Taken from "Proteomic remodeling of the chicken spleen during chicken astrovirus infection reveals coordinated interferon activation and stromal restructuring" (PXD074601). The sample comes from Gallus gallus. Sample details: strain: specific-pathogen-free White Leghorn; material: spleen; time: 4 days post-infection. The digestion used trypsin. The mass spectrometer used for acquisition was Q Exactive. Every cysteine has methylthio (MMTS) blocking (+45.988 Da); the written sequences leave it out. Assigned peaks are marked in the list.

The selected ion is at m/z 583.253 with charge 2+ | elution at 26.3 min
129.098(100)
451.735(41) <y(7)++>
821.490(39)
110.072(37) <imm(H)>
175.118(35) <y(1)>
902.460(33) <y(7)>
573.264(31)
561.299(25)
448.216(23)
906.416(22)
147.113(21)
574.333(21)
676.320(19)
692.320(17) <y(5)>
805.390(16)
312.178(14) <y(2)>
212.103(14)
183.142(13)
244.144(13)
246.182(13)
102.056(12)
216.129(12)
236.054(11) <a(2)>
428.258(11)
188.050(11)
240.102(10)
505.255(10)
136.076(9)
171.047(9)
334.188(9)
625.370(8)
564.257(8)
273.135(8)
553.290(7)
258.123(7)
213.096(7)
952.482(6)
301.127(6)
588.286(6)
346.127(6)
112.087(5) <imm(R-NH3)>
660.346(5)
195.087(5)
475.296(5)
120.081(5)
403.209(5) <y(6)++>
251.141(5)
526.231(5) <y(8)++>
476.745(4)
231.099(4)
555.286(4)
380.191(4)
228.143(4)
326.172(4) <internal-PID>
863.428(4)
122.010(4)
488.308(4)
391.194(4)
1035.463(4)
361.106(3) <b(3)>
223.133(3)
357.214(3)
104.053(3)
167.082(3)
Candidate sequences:
- NCPIDQHHR 99%
Calculated monoisotopic mass: 1164.4917 Da; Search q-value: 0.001; Observed mass: 1164.491 Da
Likely also present: QETEDLGSER, 2+, precursor 582.26. Ions: y(3) 391.19, y(4) 448.22, y(5) 561.30, y(8) 906.42, y(9) 1035.46